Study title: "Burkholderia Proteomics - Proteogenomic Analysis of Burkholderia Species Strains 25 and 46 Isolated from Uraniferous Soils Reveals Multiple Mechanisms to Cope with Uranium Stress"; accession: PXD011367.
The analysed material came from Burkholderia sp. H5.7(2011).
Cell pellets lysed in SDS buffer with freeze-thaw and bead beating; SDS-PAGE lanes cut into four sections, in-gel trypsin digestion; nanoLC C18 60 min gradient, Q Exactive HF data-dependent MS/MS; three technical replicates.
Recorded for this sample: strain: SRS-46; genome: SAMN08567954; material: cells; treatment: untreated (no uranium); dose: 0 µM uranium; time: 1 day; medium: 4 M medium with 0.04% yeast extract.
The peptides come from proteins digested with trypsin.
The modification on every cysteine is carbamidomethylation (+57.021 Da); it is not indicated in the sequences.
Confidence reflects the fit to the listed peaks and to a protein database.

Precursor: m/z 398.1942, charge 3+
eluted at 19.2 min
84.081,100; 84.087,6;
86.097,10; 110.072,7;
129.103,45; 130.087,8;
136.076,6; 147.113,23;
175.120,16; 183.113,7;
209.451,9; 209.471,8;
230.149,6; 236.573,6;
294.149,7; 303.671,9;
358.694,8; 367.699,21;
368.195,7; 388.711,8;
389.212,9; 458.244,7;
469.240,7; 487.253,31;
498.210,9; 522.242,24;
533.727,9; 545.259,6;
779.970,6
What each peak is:
  147.11 y1 +K
  294.15 y2 +M[+15.9949]
  522.24 y4 +PM
  487.25 b5
  129.10 y1-H2O
  130.09 y1-NH3
  230.15 y2-CH4SO
  458.24 y4-CH4SO
  183.11 b2-NH3
  469.24 b5-H2O
  84.08 Imm-K-NH3
Best hit: KAETGPSPMM[+15.9949]K (leaning); KAETGPSPM[+15.9949]MK (doubtful)
Too few site-determining ions to place the modification firmly.
Observed mass: 1191.561 Da